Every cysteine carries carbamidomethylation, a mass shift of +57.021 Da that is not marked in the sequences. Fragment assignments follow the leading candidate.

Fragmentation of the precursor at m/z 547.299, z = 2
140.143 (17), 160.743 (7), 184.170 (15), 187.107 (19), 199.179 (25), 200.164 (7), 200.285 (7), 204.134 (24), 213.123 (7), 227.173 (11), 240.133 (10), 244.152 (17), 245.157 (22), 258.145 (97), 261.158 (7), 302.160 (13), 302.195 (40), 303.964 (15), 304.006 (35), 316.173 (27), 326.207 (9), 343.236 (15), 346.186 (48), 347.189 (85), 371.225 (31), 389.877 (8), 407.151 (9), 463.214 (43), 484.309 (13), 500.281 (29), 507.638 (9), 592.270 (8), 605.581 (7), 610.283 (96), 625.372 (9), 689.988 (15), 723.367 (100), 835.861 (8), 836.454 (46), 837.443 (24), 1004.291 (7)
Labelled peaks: y(2) +GK at 204.134, y(5) +GSD at 463.214, y(6) +F at 610.283, y(7) +L at 723.367, y(8) +L at 836.454, b(3) +SGL at 258.145, b(4) +L at 371.225, b(5) +L at 484.309, y(2)-NH3 at 187.107, y(6)-H2O at 592.270, b(3)-H2O at 240.133, a(4) at 343.236, internal-LL-CO at 199.179, internal-LL at 227.173, internal-LF at 261.158
Candidates, best first:
1. SGLLLFGSDGK | 0.99
Backbone bonds with an ion: 5 of 10; Taxon: Danio rerio; Observed mass: 1092.583 Da; Residues whose order the peaks leave open: S1-L3, G7-D9, G10-K11

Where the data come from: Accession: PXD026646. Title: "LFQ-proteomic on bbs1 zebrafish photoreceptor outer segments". The origin of the sample is Danio rerio. Recorded for this sample: material: photoreceptor outer segments (retina); genotype: bbs1 knockout; time: adult, 5 months; extract: sucrose gradient enriched outer segments. The proteins underwent trypsin digestion. The mass spectrometer used was Q Exactive HF, with HCD as the fragmentation method.